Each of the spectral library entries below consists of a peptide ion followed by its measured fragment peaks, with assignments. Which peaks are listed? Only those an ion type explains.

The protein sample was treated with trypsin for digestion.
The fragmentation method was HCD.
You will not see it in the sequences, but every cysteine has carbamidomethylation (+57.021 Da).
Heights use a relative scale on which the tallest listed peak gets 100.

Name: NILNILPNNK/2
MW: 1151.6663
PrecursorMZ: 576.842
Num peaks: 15
129.102 12 y1-H2O
130.087 5 y1-NH3
147.113 10 y1
200.140 100 a2
212.104 4 int PN
228.135 42 b2
261.157 8 y2
326.148 5 int PNN
341.219 17 b3
455.223 9 y4-NH3
472.253 68 y4
585.336 18 y5
698.422 4 y6
812.463 11 y7
925.549 17 y8
Reliability: 0.99

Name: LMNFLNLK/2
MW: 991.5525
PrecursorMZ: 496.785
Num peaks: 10
104.053 47 M immonium
120.081 85 F immonium
129.102 40 y1-H2O
130.087 33 y1-NH3
147.113 83 y1
217.137 100 a2
260.198 48 y2
374.240 27 y3
748.437 80 y6
879.478 57 y7
Reliability: 0.98

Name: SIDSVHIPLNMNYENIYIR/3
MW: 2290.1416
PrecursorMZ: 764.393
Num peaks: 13
173.129 100 a2
175.119 28 y1
201.124 35 b2
439.194 32 int DSVH
451.265 32 y3
639.310 38 b6
678.398 49 y5
752.397 66 b7
807.437 45 y6
970.496 50 y7
1076.575 26 b10
1084.547 39 y8
1539.761 17 y12
Reliability: 0.99

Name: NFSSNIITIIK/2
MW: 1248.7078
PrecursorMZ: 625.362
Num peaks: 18
130.086 24 y1-NH3
147.113 52 y1
215.140 7 int IT
228.135 10 int NI
234.124 100 a2
245.091 11 b2-NH3
260.197 28 y2
262.118 30 b2
331.142 12 b3-H2O
349.152 9 b3
373.281 19 y3
402.199 13 int SSNI
474.329 20 y4
587.417 16 y5
700.501 8 y6
814.540 10 y7
901.570 21 y8
988.607 52 y9
Reliability: 0.99